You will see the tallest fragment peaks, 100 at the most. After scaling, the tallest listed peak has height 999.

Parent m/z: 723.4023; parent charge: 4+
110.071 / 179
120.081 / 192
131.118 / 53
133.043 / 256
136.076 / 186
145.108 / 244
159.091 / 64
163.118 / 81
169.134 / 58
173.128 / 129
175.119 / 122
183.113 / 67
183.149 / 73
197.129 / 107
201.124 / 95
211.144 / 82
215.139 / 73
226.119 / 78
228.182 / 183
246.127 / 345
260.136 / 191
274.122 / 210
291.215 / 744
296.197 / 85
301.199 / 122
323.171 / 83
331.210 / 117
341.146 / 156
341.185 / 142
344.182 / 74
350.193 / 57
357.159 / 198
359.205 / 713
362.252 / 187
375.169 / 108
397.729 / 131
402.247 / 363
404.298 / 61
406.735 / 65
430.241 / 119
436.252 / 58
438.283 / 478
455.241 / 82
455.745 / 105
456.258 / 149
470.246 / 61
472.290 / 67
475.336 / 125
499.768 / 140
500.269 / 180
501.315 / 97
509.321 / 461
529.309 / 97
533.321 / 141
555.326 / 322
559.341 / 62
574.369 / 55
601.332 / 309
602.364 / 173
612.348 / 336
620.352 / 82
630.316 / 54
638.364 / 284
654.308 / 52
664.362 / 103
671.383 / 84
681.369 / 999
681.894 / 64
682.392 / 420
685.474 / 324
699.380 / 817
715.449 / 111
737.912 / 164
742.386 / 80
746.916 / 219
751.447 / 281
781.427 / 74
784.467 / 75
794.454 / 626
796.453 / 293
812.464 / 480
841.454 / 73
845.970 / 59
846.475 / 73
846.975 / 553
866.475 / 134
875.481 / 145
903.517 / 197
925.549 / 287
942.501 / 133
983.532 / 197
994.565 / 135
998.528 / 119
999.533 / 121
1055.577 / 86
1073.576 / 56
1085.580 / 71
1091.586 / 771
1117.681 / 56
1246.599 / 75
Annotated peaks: 291.215 (y1), 438.283 (y2), 509.321 (y3), 638.364 (y4), 751.447 (y5), 866.475 (y6), 1091.586 (y8), 682.392 (y9++), 746.916 (y10++), 796.453 (y11++), 846.975 (y12++), 903.517 (y13++), 983.532 (y14++), 260.136 (b1), 359.205 (b2), 456.258 (b3), 555.326 (b4), 612.348 (b5), 699.380 (b6), 812.464 (b7), 925.549 (b8), 1085.580 (b9), 620.352 (y4-H2O), 1073.576 (y8-H2O), 737.912 (y10-H2O++), 681.369 (b6-H2O), 794.454 (b7-H2O), 331.210 (a2), 671.383 (a6), 784.467 (a7), 169.134 (VP-CO internal), 173.128 (SI-CO internal), 183.113 (SI-H2O internal), 197.129 (VP internal), 201.124 (SI internal), 215.139 (IT internal), 226.119 (PQ internal), 246.127 (IC[Carbamidomethyl]-CO internal), 274.122 (IC[Carbamidomethyl] internal), 296.197 (VPV internal), 341.146 (PQD internal), 341.185 (PVGS internal), 357.159 (C[Carbamidomethyl]IT-H2O internal), 375.169 (C[Carbamidomethyl]IT internal), 402.247 (EK[iTRAQ4plex] internal), 501.315 (VEK[iTRAQ4plex] internal), 602.364 (TVEK[iTRAQ4plex] internal), 654.308 (PQDIEA internal), 120.081 (imm F), 133.043 (imm C(cam)), 145.108 (intact tag)
Proposed sequence: [iTRAQ4plex]-DVPVGSIIC[Carbamidomethyl]ITVEK[iTRAQ4plex]PQDIEAFK[iTRAQ4plex] (0.99)
Calculated monoisotopic mass: 2889.5887 Da
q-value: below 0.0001
Precursor neutral mass: 2889.580 Da

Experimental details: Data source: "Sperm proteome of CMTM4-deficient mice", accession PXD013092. The material is from Mus musculus. Experimental condition: material: sperm; itraq mix: Cmtm4 knockout and wild type. Cleaved with trypsin. The instrument was Q Exactive.